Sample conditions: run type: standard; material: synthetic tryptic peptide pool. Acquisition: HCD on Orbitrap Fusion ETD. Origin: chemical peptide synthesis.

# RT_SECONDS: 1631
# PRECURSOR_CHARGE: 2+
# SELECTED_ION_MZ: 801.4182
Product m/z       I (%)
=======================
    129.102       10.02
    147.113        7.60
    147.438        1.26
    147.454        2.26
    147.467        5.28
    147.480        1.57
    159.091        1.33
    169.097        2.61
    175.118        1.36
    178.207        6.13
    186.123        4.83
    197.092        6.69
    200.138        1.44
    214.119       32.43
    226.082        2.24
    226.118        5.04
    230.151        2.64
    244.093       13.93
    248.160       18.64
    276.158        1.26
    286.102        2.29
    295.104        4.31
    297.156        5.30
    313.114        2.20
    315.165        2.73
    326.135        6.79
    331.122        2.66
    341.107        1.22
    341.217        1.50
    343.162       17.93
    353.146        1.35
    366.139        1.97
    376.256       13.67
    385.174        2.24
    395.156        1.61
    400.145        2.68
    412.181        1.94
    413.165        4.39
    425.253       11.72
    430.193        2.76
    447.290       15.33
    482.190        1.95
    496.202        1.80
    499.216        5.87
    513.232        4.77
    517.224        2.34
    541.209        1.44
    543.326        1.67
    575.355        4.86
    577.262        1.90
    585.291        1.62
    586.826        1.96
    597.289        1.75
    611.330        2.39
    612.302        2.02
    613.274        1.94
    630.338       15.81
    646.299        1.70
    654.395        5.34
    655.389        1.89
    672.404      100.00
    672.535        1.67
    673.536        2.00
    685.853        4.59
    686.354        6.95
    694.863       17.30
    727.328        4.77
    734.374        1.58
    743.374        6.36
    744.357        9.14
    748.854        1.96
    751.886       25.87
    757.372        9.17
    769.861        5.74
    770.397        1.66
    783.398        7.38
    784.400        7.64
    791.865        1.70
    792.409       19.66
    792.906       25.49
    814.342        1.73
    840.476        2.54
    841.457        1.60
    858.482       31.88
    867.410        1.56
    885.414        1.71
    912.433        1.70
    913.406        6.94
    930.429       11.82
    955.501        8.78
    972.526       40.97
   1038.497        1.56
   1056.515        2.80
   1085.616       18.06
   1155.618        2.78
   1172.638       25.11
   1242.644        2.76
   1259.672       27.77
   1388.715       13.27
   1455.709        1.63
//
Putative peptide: VNESSLNWPQAKTK
Match confidence: high
Modified residues: none
Error: +0.6 ppm
Share of listed intensity explained: 85%
Observed mass: 1600.822 Da
Peaks accounted for:
ion	m/z
y(1)-H2O	129.102
y(1)	147.113
imm W	159.091
a(2)	186.123
b(2)-NH3	197.092
int AK	200.138
b(2)	214.119
int NE-H2O	226.082
int PQ	226.118
y(2)-H2O	230.151
int NE	244.093
y(2)	248.160
int PQA	297.156
int NES-H2O	313.114
a(3)	315.165
b(3)-NH3	326.135
int NES	331.122
b(3)	343.162
y(3)	376.256
b(4)-H2O	412.181
b(4)-NH3	413.165
int PQAK	425.253
b(4)	430.193
y(4)	447.290
b(5)-H2O	499.216
b(5)	517.224
y(5)	575.355
y(10)++	586.826
b(6)-H2O	612.302
b(6)-NH3	613.274
y(11)++	630.338
y(6)-H2O	654.395
y(6)-H2O 13C	655.389
y(6)	672.404
y(12)-H2O++	685.853
y(12)-NH3++	686.354
y(12)++	694.863
b(7)-NH3	727.328
y(13)-NH3++	743.374
b(7)	744.357
y(13)++	751.886
parent-H2O++	792.409
parent-NH3++	792.906
y(7)-H2O	840.476
y(7)-NH3	841.457
y(7)	858.482
b(8)-H2O	912.433
b(8)-NH3	913.406
b(8)	930.429
y(8)-NH3	955.501
y(8)	972.526
y(9)	1085.616
y(10)-NH3	1155.618
y(10)	1172.638
y(11)-NH3	1242.644
y(11)	1259.672
y(12)	1388.715
b(13)	1455.709